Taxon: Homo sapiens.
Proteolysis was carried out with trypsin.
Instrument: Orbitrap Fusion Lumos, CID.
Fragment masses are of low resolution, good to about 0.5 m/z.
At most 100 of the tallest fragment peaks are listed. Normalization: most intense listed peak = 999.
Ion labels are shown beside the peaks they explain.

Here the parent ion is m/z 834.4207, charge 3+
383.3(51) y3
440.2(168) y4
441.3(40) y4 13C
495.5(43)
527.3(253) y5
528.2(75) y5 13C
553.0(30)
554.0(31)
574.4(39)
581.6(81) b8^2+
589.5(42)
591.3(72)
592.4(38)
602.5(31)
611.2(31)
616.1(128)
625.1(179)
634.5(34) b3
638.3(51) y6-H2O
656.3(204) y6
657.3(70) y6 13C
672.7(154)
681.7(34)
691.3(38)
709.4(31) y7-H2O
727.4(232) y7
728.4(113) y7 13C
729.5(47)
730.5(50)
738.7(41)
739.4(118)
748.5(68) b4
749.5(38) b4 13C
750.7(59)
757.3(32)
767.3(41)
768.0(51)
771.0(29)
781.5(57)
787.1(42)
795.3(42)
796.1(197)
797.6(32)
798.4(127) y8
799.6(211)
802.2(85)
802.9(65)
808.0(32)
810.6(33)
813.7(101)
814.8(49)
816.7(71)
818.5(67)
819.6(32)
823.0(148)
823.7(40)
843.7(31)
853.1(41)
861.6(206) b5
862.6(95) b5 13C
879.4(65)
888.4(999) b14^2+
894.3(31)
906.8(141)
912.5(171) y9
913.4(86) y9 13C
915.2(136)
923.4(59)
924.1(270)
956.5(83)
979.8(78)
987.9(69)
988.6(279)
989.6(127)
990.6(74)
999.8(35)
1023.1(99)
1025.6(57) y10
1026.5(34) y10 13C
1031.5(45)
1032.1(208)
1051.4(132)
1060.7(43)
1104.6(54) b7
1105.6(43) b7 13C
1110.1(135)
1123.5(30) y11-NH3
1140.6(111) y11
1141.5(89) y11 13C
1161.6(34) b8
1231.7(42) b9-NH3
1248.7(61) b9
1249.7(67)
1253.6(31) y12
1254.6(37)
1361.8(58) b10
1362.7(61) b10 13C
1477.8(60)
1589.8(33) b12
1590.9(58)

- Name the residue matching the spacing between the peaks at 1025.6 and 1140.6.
  Difference 115.0, in line with aspartate (D) (residue mass 115.0).

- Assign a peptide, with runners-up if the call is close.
  (+229.16)-IYQNIQDGSLDLNAAESGVQH
Reliability: very high, 99%

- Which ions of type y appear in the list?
  y3, y4, y5, y6, y7, y8, y9, y10, y11 and y12.

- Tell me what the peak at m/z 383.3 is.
  m/z 383.3 is labelled y3, which refers to the last 3 residues (VQH), charge 1+.